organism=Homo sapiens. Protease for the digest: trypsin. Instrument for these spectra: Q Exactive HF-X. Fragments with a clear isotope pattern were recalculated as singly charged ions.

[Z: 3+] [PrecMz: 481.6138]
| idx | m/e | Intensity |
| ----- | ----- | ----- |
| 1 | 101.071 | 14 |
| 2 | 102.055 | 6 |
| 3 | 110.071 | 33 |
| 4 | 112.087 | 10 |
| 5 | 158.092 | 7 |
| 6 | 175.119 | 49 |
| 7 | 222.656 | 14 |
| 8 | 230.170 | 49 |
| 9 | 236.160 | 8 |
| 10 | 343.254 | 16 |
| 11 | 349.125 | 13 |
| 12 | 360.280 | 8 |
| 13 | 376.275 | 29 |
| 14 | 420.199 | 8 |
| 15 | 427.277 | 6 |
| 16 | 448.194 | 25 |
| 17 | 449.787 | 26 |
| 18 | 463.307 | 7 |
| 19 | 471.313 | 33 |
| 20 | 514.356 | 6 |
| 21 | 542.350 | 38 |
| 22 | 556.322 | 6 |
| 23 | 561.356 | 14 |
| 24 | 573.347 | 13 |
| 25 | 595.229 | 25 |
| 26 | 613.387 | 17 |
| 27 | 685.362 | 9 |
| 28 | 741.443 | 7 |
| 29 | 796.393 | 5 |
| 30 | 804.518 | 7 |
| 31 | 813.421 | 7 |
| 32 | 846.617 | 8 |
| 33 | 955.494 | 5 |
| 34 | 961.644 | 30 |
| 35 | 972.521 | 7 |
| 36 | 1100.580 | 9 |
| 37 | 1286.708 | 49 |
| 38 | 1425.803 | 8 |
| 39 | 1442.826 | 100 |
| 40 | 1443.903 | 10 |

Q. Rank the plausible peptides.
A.
#1 (+229.16)-LQAAQEELRR | 0.99

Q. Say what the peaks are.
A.
| m/z | ion |
|---|---|
| 101.071 | immonium Q |
| 102.055 | immonium E |
| 112.087 | immonium R-NH3 |
| 158.092 | y1-NH3 |
| 175.119 | y1 |
| 222.656 | y3^2 |
| 230.170 | cleaved tag |
| 343.254 | b1 |
| 427.277 | y3-NH3 |
| 471.313 | b2 |
| 514.356 | a3 |
| 542.350 | b3 |
| 556.322 | y4-NH3 |
| 573.347 | y4 |
| 613.387 | b4 |
| 685.362 | y5-NH3 |
| 741.443 | b5 |
| 813.421 | y6-NH3 |
| 955.494 | y8-NH3 |
| 972.521 | y8 |
| 1100.580 | y9 |
| 1442.826 | precursor |

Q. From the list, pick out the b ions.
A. b1, b2, b3, b4 and b5.

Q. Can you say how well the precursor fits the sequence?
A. Theoretical m/z 481.6141; mass error -0.6 ppm.

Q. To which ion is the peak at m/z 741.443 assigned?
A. The peak at m/z 741.443 comes from b5, that is, the first 5 residues (LQAAQ), charge 1+.